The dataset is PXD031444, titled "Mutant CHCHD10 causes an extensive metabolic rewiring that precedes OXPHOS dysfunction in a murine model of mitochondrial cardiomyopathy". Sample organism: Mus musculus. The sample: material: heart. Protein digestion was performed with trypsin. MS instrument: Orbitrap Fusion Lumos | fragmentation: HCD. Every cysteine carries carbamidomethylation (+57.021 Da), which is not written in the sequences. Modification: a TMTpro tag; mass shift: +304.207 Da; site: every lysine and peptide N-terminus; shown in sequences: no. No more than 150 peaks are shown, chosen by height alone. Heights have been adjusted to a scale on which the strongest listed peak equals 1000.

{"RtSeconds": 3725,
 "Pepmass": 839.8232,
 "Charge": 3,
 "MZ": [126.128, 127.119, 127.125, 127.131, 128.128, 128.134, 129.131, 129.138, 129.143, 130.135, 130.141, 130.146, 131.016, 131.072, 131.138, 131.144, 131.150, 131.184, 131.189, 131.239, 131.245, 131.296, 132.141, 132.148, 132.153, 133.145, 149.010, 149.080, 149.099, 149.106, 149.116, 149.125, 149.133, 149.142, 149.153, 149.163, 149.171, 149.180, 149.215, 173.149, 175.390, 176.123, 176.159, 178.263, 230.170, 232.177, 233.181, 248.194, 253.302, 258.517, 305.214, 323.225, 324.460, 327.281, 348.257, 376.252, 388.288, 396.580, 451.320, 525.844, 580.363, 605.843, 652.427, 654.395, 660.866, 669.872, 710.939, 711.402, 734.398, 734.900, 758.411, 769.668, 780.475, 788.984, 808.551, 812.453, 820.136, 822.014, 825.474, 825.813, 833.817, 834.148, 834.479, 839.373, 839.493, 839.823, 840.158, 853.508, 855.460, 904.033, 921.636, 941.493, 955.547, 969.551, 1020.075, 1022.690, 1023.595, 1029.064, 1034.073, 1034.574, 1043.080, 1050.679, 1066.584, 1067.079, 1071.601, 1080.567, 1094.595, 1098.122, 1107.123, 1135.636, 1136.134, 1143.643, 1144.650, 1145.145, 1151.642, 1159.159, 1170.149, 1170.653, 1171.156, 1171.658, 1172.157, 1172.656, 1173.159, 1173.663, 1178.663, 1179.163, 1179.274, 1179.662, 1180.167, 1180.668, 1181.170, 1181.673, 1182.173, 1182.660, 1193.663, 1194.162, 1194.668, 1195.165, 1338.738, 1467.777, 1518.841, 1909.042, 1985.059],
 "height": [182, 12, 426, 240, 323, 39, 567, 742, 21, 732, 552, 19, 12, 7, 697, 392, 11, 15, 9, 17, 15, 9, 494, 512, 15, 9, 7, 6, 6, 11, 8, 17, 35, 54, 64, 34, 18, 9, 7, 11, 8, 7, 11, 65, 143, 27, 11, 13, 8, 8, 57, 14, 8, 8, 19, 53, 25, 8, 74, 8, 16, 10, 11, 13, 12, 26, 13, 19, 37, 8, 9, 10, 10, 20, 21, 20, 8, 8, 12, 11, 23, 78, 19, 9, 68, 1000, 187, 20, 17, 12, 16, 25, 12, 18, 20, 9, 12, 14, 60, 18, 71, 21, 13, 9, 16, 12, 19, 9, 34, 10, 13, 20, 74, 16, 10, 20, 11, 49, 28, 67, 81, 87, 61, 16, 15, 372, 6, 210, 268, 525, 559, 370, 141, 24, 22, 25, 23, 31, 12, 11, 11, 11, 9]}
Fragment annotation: 451.320 = y1, 580.363 = y2, 711.402 = y3, 812.453 = y4, 941.493 = y5, 605.843 = y7^2+, 1338.738 = y8, 669.872 = y8^2+, 1467.777 = y9, 734.398 = y9^2+, 855.460 = y11^2+, 1071.601 = y12^2+, 376.252 = b1, 808.551 = b2, 921.636 = b3, 1050.679 = b4, 525.844 = b4^2+, 654.395 = b6^2+, 710.939 = b7^2+, 788.984 = b8^2+, 853.508 = b9^2+, 904.033 = b10^2+, 969.551 = b11^2+, 1034.073 = b12^2+, 1080.567 = y6-NH3, 1193.663 = y7-NH3, 660.866 = y8-H2O^2+, 780.475 = b8-NH3^2+, 348.257 = a1, 1022.690 = a4, 833.817 = prec-H2O^3+, 834.148 = prec-NH3^3+, 839.823 = prec^3+, 305.214 = whole tag, 126.128 = tag reporter, 127.119 = tag reporter, 127.125 = tag reporter, 127.131 = tag reporter, 128.128 = tag reporter, 128.134 = tag reporter, 129.131 = tag reporter, 129.138 = tag reporter, 129.143 = tag reporter, 130.135 = tag reporter, 130.141 = tag reporter, 130.146 = tag reporter, 131.138 = tag reporter, 131.144 = tag reporter, 131.150 = tag reporter, 132.141 = tag reporter, 132.148 = tag reporter, 132.153 = tag reporter, 133.145 = tag reporter, 734.900 = y9^2+ isotope, 834.479 = prec-NH3^3+ isotope, 840.158 = prec^3+ isotope, 1034.574 = b12^2+ isotope, 1194.668 = y7-NH3 isotope
Peptide: AKLEEQLRETMEK
Posterior probability: 99%
Molecular formula: C91[13C]21H192N22[15N]6O33S; Monoisotopic mass: 2516.4454 Da; Matched intensity: 65%; Bond coverage: 12 of 12; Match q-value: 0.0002; Source protein: GrpE protein homolog 1, mitochondrial (Grpel1, Q99LP6); Species: Mus musculus; Neutral mass: 2516.448 Da